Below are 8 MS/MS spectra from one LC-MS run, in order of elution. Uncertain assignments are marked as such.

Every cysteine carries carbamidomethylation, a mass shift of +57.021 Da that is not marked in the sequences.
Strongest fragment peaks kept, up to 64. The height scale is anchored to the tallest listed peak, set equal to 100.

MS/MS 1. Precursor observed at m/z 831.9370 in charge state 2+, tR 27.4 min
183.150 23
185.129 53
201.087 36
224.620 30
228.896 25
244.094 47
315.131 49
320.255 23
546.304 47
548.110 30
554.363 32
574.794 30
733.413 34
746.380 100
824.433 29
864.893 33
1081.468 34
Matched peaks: no assignments
Candidate: unknown

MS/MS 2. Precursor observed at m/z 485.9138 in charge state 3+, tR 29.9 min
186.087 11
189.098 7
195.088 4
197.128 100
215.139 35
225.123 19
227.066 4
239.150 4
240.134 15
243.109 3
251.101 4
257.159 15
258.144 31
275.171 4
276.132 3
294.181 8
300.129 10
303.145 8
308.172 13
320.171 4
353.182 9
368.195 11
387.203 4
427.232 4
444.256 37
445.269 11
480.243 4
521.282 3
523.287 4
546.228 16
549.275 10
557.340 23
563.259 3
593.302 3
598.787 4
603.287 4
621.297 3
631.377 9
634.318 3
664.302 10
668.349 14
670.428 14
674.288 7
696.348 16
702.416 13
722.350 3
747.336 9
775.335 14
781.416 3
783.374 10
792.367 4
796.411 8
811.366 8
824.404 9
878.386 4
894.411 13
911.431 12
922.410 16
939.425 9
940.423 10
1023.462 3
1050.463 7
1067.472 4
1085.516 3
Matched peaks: 275.171: y2, 523.287: y4, 1085.516: y8, 257.159: y2-H2O, 258.144: y2-NH3, 634.318: y5-NH3, 598.787: y9-NH3++, 225.123: b2-H2O, 353.182: b3-H2O, 215.139: a2, 480.243: parent-NH3+++
Candidate: ELQDYRQTFQK
Conf.: fair
Could also be: nothing close

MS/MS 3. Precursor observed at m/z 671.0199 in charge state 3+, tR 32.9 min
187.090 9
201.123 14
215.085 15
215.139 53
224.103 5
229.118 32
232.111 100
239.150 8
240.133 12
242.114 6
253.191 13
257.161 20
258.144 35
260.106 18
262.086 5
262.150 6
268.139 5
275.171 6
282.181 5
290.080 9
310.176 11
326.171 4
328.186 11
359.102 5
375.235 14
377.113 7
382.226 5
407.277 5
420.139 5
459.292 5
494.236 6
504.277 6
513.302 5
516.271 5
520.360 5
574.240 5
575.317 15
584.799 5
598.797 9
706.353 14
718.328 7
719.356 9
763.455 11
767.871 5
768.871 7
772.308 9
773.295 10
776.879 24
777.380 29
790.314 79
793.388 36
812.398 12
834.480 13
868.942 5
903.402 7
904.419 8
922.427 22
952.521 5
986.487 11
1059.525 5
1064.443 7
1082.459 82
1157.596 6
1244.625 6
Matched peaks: no assignments
Candidate: unassigned

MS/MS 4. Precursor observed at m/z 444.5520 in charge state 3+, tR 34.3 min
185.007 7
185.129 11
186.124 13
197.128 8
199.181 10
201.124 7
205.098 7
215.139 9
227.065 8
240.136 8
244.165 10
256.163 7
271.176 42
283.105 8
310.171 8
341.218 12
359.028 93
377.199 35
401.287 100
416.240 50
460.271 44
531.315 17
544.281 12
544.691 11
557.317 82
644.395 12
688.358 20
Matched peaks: 460.271: y3, 557.317: y4, 688.358: y5
Candidate: AEEEGKMPVWR
Conf.: fair
Could also be: nothing close

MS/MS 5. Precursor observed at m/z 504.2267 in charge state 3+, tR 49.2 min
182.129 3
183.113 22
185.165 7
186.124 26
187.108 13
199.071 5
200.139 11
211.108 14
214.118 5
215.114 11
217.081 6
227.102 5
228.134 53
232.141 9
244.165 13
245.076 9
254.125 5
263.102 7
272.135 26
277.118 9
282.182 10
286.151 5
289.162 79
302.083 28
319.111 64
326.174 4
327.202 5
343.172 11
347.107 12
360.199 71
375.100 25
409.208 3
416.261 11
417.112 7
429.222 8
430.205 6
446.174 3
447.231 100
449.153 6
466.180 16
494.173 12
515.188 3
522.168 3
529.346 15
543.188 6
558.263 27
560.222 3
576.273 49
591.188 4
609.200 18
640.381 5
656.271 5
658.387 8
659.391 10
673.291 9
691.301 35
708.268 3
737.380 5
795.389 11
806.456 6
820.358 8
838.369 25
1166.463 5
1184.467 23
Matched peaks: no assignments
Candidate: no peptide assigned

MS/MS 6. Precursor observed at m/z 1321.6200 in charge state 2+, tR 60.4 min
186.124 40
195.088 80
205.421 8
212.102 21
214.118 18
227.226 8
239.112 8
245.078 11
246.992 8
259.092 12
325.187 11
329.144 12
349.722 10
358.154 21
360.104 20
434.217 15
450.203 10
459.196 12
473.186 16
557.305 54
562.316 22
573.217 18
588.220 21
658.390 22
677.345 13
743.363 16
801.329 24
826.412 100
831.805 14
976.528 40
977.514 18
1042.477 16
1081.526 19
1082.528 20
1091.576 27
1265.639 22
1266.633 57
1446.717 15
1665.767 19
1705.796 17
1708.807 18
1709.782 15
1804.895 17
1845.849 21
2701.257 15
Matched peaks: no assignments
Candidate: no reliable match

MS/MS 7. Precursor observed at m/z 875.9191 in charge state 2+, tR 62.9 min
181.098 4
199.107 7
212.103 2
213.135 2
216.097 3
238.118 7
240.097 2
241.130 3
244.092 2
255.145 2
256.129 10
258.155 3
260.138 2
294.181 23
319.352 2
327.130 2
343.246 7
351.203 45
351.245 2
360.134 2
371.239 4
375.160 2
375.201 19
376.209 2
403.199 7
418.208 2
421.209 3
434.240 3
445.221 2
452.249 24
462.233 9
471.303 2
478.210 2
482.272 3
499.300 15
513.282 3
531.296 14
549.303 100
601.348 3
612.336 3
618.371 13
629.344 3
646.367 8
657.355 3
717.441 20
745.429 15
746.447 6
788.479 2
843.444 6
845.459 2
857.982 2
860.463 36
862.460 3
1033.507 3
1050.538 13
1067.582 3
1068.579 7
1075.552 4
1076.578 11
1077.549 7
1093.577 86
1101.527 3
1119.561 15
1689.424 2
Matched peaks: no assignments
Candidate: unknown

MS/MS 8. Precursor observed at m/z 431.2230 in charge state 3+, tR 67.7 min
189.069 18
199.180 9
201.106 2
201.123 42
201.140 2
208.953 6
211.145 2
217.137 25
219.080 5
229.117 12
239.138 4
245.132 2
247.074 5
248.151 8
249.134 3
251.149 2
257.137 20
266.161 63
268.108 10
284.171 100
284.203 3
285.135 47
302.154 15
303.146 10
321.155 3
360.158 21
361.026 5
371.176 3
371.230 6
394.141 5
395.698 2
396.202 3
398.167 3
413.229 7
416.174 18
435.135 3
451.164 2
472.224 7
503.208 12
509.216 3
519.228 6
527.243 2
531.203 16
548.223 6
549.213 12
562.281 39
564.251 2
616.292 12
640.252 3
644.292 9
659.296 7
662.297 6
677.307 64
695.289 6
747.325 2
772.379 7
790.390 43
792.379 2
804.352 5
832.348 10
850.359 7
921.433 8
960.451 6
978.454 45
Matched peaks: no assignments
Candidate: unidentified

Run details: Source species: Leishmania mexicana MHOM/GT/2001/U1103. The proteins had been digested by trypsin. Setup: Q Exactive, HCD.